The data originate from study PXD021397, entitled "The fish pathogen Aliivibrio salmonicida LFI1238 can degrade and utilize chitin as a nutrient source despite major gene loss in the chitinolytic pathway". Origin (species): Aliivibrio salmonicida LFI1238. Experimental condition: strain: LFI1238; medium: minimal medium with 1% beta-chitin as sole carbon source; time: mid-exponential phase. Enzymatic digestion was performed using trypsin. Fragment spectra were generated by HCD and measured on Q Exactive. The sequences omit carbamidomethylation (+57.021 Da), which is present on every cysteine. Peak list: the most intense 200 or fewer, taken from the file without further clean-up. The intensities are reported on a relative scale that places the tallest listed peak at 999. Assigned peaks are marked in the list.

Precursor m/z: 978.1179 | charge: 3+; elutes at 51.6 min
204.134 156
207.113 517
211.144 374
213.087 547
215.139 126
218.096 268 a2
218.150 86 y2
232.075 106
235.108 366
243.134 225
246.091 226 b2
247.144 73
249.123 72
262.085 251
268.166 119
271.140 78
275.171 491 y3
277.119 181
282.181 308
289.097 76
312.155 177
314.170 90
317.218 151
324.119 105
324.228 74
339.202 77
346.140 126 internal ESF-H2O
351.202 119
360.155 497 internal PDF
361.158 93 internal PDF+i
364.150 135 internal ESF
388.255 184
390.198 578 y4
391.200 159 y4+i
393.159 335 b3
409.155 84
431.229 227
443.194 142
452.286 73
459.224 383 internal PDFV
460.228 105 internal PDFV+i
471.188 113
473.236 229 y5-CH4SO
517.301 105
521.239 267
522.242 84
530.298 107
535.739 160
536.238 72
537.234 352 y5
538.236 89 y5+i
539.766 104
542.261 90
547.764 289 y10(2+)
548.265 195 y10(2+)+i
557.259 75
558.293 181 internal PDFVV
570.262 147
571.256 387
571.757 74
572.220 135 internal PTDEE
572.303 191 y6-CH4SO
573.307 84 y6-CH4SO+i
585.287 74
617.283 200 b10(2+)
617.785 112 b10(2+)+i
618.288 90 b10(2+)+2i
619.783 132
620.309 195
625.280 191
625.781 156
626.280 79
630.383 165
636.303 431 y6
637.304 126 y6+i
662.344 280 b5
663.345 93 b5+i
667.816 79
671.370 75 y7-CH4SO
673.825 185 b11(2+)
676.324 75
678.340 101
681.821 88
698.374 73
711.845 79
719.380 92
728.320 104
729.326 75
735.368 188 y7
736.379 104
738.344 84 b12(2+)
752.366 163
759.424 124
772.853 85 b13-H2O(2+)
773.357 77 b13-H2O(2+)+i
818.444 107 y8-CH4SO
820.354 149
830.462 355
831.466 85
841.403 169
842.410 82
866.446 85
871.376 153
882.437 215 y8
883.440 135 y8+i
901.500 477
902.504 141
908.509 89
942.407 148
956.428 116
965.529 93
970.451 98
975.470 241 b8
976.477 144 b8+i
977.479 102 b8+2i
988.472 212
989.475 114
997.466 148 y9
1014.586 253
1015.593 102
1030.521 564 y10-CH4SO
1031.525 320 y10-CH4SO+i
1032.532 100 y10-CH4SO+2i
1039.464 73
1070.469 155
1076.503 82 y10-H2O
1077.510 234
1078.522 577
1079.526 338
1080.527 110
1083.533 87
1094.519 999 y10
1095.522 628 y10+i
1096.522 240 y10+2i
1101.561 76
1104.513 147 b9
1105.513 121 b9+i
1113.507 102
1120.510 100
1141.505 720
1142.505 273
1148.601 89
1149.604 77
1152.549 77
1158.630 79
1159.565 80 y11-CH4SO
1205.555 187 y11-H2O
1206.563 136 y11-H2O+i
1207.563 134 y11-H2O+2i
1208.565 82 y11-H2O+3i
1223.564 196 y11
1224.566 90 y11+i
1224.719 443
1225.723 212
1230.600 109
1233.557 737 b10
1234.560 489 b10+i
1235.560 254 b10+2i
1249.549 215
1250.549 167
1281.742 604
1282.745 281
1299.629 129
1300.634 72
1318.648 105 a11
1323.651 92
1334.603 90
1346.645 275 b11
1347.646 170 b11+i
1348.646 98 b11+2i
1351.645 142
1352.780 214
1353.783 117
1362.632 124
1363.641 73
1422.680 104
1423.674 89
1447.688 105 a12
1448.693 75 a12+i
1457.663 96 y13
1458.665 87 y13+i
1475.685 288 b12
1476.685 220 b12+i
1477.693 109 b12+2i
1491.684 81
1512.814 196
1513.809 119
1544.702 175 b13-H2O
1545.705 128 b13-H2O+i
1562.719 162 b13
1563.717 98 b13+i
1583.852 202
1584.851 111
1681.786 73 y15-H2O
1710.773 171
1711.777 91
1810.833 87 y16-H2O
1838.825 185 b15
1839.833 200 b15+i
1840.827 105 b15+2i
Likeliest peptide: NMFIRPTDEELESFEPDFVVM[Oxidation]N[Deamidated]GAK
Match probability: 99%
Formula: C129H194N30O44S2 | Backbone bonds with an ion: 19 of 24 | Source protein: Phosphoenolpyruvate carboxykinase (ATP) (pckA, B6EGP7) | Position in protein: 150-174 | Organism: Aliivibrio salmonicida